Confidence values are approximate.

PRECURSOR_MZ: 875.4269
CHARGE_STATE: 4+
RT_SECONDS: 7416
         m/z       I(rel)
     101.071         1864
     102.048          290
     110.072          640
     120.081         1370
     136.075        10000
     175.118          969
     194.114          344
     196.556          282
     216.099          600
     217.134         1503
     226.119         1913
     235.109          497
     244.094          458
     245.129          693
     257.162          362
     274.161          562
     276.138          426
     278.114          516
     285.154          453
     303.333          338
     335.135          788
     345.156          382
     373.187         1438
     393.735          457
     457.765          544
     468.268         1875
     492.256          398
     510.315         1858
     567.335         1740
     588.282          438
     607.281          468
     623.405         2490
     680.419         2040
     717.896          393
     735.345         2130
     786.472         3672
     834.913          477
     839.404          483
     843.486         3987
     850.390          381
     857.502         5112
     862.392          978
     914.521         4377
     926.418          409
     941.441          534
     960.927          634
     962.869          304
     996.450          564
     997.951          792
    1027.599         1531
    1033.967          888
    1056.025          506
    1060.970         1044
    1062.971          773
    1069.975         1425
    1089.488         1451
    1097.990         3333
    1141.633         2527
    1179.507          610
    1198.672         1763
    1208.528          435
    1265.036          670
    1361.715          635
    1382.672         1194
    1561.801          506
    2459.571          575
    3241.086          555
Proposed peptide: FPQFSQPAEGYHGTIYNEAYGNLAYIVH[+57.0215]VR
Assignment confidence: 0.75
Competing matches: none found
Peaks accounted for:
175.118 → y(1) +R
468.268 → y(3) +H[+57.0215]V
567.335 → y(4) +V
680.419 → y(5) +I
843.486 → y(6) +Y
914.521 → y(7) +A
457.765 → y(7) 2+
1027.599 → y(8) +L
1141.633 → y(9) +N
1198.672 → y(10) +G
1361.715 → y(11) +Y
1561.801 → y(13) +EA
1382.672 → y(24) 2+
245.129 → b(2) +FP
373.187 → b(3) +Q
607.281 → b(5) +FS
735.345 → b(6) +Q
1089.488 → b(10)
1033.967 → b(18) 2+
1179.507 → b(21) 2+ +AYG
257.162 → y(2)-NH3
960.927 → b(17)-NH3 2+
1060.970 → b(19)-NH3 2+
217.134 → a(2)
216.099 → int(SQ)
226.119 → int(PQ)
235.109 → int(FS)
244.094 → int(NE)
278.114 → int(YN)
285.154 → int(GNL)
335.135 → int(YGN)
101.071 → imm(Q)
110.072 → imm(H)
120.081 → imm(F)
136.075 → imm(Y)

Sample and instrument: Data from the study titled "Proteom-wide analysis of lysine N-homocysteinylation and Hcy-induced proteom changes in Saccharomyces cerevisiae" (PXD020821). The study asks how excess homocysteine changes the yeast proteome and which lysine residues become N-homocysteinylated. Homocysteine-treated and control yeast were compared by 8-plex iTRAQ quantification, and modification sites were mapped in vivo and after in vitro treatment. Digested with trypsin. The instrument used was Q Exactive.